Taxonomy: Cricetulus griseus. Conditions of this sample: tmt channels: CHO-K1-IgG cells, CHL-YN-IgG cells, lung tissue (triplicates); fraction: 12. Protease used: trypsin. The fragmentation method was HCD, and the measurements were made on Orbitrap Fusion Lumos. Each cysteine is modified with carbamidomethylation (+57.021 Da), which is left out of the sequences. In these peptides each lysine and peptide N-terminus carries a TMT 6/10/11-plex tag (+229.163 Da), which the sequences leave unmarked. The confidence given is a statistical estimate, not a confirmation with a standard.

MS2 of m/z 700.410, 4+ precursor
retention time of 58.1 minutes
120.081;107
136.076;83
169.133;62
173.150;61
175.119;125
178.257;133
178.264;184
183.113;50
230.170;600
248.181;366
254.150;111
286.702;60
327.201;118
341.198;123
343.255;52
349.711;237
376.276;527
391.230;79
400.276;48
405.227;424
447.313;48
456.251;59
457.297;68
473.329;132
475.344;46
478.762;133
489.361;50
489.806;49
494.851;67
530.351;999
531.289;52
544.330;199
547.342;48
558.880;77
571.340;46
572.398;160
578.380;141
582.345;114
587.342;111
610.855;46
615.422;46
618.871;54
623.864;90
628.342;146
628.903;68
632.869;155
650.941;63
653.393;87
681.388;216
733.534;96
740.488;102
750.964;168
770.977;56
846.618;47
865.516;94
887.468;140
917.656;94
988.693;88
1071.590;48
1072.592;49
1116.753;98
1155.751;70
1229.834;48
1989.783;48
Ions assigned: F immonium at 120.081 | whole tag at 230.170 | b5++ at 341.198 | y1 at 376.276 | b2 at 400.276 | b6++ at 405.227 | b3 at 457.297 | b7++ at 478.762 | y5++ at 494.851 | b4 at 544.330 | y6++ at 558.880 | y7++ at 615.422 | y8++ at 650.941 | a5 at 653.393 | b5 at 681.388 | y2 at 733.534 | y10-NH3++ at 770.977 | y3 at 846.618 | y12++ at 865.516 | y4 at 917.656 | y5 at 988.693 | y6 at 1116.753 | y7 at 1229.834
Candidate peptides:
* AVGSHQFLGDQEAIQAAIKK - very high, 99%
Molecular formula: C117[13C]12H211N30[15N]3O35 | Calculated monoisotopic mass: 2797.6059 Da | Matched intensity: 41% | Bonds covered: 15 of 19 | Protein: Phosphoglycerate mutase (Bpgm, G3IE24) | Position in protein: 228-247 | Measured neutral mass: 2797.611 Da | Stretches of unproven order: A1-V2, G9-E12